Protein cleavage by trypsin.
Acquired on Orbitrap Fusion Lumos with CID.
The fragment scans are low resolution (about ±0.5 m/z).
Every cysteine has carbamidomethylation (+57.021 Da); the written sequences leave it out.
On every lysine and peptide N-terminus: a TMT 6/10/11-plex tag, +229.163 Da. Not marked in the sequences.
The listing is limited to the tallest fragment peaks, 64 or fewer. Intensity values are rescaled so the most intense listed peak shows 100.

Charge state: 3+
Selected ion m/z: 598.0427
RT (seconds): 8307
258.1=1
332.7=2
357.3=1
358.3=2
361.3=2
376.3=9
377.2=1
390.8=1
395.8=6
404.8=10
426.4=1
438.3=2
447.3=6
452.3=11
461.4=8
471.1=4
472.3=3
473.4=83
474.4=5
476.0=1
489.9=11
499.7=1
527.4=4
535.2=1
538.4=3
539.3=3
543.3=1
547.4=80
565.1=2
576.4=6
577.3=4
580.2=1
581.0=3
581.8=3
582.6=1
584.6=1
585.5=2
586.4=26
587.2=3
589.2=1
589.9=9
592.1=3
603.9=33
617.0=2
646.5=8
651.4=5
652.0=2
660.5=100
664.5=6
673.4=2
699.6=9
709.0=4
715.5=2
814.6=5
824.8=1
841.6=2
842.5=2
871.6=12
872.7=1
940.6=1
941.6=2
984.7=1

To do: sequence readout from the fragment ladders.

Neutral mass 1791.106 Da (precursor m/z 598.0427, 3+).

Here is the y series, read from the C-terminus and starting from water plus a proton (19.018):
y1 376.3: +357.3 = K(+229.16)
y2 473.4: +97.1 = P
y3 586.4: +113.0 = L/I
y4 699.6: +113.2 = L/I
y5 814.6: +115.0 = D
y6 871.6: +57.0 = G
y7 984.7: +113.1 = L/I
Subtracting the last y ion from MH+: 807.4 = an unresolved gap

The b ladder begins at 1.007 (a proton) and is read from the N-terminus:
b ion 527.4: +526.4 = a gap that may be C(+57.02) + H, after taking off the terminal +229.16 (this step gives no order)
b ion 664.5: +137.1 = H

The complement of y 984.7 lies 143.9 from b 664.5: a gap that may be G + S (this step gives no order)

These singly charged ions give only part of the sequence: {526.4}H{143.9}LGDLLPK. L stands for leucine or isoleucine, which have the same mass.

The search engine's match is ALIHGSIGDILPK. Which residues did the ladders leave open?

[+229.1629]-ALI weighs 526.368, for the gap of 526.4.
GS weighs 144.053, for the gap of 143.9.
The whole peptide comes to 1791.102 Da, against 1791.106 measured.

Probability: 99%
Assigned peaks: 332.7 (b4++); 376.3 (y1); 377.2 (y1 isotope); 395.8 (b6-H2O++); 404.8 (b6++); 452.3 (b7-H2O++); 461.4 (b7++); 473.4 (y2); 474.4 (y2 isotope); 489.9 (b8++); 527.4 (b3); 538.4 (b9-H2O++); 547.4 (b9++); 586.4 (y3); 587.2 (y3 isotope); 603.9 (b10++); 646.5 (b4-H2O); 651.4 (b11-H2O++); 660.5 (b11++); 664.5 (b4); 699.6 (y4); 709.0 (b12++); 814.6 (y5); 871.6 (y6); 872.7 (y6 isotope); 984.7 (y7)